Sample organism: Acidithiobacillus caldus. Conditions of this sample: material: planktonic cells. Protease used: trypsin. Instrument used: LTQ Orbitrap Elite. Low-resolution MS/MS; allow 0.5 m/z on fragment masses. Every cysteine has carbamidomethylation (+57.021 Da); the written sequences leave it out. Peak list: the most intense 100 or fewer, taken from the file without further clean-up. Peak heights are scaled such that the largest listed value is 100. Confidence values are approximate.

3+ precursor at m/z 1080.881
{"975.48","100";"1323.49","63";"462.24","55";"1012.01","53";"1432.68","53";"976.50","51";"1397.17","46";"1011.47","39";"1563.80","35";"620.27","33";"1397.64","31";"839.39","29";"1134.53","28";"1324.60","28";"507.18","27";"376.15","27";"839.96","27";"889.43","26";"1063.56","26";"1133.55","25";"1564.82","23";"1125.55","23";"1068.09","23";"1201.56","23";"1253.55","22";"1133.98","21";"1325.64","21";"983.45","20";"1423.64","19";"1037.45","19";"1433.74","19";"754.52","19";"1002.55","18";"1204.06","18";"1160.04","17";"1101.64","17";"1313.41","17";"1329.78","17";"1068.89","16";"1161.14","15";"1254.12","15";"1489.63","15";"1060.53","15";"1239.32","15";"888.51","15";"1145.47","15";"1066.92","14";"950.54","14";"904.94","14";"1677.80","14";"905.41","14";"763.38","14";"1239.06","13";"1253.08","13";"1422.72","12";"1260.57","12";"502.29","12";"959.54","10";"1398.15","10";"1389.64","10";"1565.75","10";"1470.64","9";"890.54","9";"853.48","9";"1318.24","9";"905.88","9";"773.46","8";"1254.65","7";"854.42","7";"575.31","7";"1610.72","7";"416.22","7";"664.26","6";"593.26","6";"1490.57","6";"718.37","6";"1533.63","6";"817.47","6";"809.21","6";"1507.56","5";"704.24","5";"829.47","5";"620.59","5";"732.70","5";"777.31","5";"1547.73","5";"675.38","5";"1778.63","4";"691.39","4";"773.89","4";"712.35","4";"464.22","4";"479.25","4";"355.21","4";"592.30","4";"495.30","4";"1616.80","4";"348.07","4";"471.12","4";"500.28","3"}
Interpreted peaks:
464.22: y4
593.26: y5 +E
664.26: y6 +A
777.31: y7 +L
975.48: y9 +PT
1323.49: y12 +GYQ
1422.72: y13 +V
1677.80: y16 +PSA
839.39: y16^2+
904.94: y17^2+ +M
983.45: y18^2+ +R
1011.47: y19^2+ +G
1068.09: y20^2+ +L
1160.04: y22^2+ +AL
1204.06: y23^2+ +S
1253.55: y24^2+ +V
1397.17: y27^2+ +GTE
1432.68: b14
1563.80: b15 +M
959.54: b19^2+
1133.55: b22^2+ +GYQ
1389.64: b27^2+
1547.73: b30^2+ +EMG
575.31: y5-H2O
1002.55: y19-H2O^2+
718.37: b7-H2O
817.47: b8-H2O
1201.56: b12-H2O
773.46: b15-H2O^2+
950.54: b19-H2O^2+
1060.53: b21-H2O^2+
976.50: y9 iso1
1433.74: b14 iso1
1564.82: b15 iso1
Proposed sequence: YTLAGTEVSALLGRMPSAVGYQPTLAEEMGK
Certainty: very strong
Not ruled out: n/a
Elemental formula: C142H230N36O46S2
Theoretical neutral mass: 3239.6206 Da
Explained intensity: 45%
Backbone bonds with an ion: 17 of 30
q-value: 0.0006
Species: Acidithiobacillus caldus
Precursor neutral mass: 3239.621 Da
Order not fixed by the main ion series: Y1-A4, G5-E7, A10-L11, P16-A18, G20-Q22, P23-T24, E28-G30